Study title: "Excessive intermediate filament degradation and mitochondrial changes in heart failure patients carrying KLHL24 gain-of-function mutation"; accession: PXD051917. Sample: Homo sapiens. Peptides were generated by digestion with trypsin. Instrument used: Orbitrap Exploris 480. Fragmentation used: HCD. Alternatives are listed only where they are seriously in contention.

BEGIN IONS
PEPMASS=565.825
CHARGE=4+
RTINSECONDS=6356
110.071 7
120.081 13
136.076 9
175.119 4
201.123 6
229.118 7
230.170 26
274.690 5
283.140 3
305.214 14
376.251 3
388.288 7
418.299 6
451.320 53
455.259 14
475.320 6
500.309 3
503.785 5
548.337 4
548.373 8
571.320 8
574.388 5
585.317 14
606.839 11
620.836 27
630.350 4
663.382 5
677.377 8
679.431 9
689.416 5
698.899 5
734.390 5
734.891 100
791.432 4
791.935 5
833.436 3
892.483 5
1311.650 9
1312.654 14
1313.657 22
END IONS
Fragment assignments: 136.08 = Imm-Y; 201.12 = LD-CO internal; 229.12 = LD internal; 305.21 = tag ion; 376.25 = b1; 451.32 = y1; 455.26 = b5(2+); 503.79 = b6(2+); 548.34 = y2-H2O; 585.32 = b7(2+); 620.84 = b8(2+); 677.38 = b9(2+); 679.43 = y3; 734.89 = b10(2+); 791.43 = b11(2+); 791.94 = b11(2+) 13C; 892.48 = b5-NH3
Best candidate: [TMTpro]-AYVRDPYALDLIDK[TMTpro]
Estimated probability: 99%
Lower-ranked matches: n/a
Modifications: a TMTpro tag on the N-terminus and a TMTpro tag on K14; Elemental formula: C92[13C]14H168N20[15N]4O29; Calculated monoisotopic mass: 2259.2760 Da; Intensity explained: 61%; Bonds covered: 9 of 13; From protein: Cyclin-dependent kinase 9 (CDK9, P50750); Residues: 281-294; Order taken from the database: Y2-D5, I12-D13